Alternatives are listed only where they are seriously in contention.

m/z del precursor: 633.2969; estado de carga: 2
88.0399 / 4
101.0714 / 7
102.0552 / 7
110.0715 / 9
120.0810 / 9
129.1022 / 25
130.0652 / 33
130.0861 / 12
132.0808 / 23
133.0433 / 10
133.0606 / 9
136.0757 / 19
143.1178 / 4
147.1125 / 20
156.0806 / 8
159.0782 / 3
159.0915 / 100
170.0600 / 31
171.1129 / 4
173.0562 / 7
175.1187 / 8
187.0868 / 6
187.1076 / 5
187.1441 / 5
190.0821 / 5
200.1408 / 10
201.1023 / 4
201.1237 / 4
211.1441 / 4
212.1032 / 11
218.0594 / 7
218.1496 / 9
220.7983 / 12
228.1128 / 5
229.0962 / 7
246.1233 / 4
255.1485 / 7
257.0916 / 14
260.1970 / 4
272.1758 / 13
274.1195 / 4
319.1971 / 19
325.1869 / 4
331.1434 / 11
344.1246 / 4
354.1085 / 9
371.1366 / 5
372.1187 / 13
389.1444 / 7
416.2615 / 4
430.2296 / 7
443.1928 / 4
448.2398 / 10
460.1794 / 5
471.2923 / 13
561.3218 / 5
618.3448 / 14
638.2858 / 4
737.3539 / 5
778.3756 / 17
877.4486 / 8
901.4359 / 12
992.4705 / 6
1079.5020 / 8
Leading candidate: WSDVC(+57.02)GLETAK
Posterior probability: 0.99
Elemental formula: C54H84N14O19S
Calculated monoisotopic mass: 1264.5758 Da
Mass error: +2.7 ppm
Share of listed intensity explained: 48%
Bonds covered: 10 of 10
From protein: Vacuolar protein sorting-associated protein 4 (PF3D7_1457500, Q8IKQ5)
Protein positions: 113-123
Residues whose order the peaks leave open: none
Explained peaks:
imm(D): 88.0399
imm(E): 102.0552
y1-H2O+: 129.1022
y1-NH3+: 130.0861
imm(C(cam)): 133.0433
y1+: 147.1125
imm(W): 159.0915
y2-H2O+: 200.1408
y2-NH3+: 201.1237
y2+: 218.1496
a2+: 246.1233
b2+: 274.1195
y3+: 319.1971
internal C(+57.02)GL: 331.1434
b3-H2O+: 371.1366
b3+: 389.1444
y4-H2O+: 430.2296
y4+: 448.2398
y5+: 561.3218
y6+: 618.3448
y7+: 778.3756
y8+: 877.4486
y9+: 992.4705
y10+: 1079.5020

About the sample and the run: Taxonomy: Plasmodium falciparum 3D7. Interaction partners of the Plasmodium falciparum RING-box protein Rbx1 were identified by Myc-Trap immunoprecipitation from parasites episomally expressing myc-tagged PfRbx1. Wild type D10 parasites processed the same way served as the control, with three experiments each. Sample conditions: genotype: episomal PfRbx1-myc expression; treatment: Myc-Trap immunoprecipitation; extract: anti-Myc immunoprecipitate eluate. Digested with trypsin. MS/MS on Q Exactive HF, fragmentation by HCD.